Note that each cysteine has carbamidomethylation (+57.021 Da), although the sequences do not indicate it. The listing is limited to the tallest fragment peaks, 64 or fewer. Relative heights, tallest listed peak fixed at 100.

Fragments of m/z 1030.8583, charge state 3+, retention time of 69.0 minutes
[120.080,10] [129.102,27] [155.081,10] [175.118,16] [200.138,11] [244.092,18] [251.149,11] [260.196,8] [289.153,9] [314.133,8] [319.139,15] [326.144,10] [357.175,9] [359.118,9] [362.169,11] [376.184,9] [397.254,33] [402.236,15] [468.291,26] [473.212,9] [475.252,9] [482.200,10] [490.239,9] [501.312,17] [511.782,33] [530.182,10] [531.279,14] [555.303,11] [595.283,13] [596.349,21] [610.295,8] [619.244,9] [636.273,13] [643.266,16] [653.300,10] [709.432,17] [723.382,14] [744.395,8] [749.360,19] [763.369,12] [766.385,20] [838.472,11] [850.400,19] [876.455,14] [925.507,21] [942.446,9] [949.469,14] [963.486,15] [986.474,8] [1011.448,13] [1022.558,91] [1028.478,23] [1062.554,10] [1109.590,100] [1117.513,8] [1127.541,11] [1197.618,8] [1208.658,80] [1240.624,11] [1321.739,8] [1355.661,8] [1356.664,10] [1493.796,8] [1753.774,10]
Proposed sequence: (carb)-KGNFYIFDVLDQDGNIVSPSEIQAHLK, probability 99%
PTMs: carbamylation on the N-terminus
Elemental formula: C139H212N36O44
Theoretical neutral mass: 3089.5458 Da
Precursor mass error: +2.3 ppm
Explained intensity: 72%
Source protein: Carnitine O-palmitoyltransferase 2, mitochondrial (CPT2, P23786)
Location: 248-274
Neutral mass: 3089.553 Da
Matched peaks: 260.20 y2, 397.25 y3, 468.29 y4, 596.35 y5, 709.43 y6, 838.47 y7, 925.51 y8, 1022.56 y9, 511.78 y9++, 1109.59 y10, 555.30 y10++, 1208.66 y11, 1321.74 y12, 490.24 b4, 653.30 b5, 766.39 b6, 1028.48 b8, 1127.54 b9, 1240.62 b10, 1355.66 b11, 129.10 y1-H2O, 326.14 b3-NH3, 473.21 b4-NH3, 636.27 b5-NH3, 749.36 b6-NH3, 1011.45 b8-NH3, 244.09 internal DQ, 251.15 internal HL, 314.13 internal PSE, 319.14 internal GNF, 357.18 internal LDQ, 359.12 internal DQD, 362.17 internal FDV, 376.18 internal IFD, 475.25 internal IFDV, 482.20 internal GNFY, 120.08 imm F, 1356.66 b11 iso1

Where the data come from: Sampled organism(s): Homo sapiens. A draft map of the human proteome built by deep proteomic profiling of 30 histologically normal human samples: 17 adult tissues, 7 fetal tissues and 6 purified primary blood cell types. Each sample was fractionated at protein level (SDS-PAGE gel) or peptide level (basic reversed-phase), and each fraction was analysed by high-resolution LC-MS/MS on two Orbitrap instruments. Protein cleavage by trypsin. Tandem mass spectra were obtained by HCD.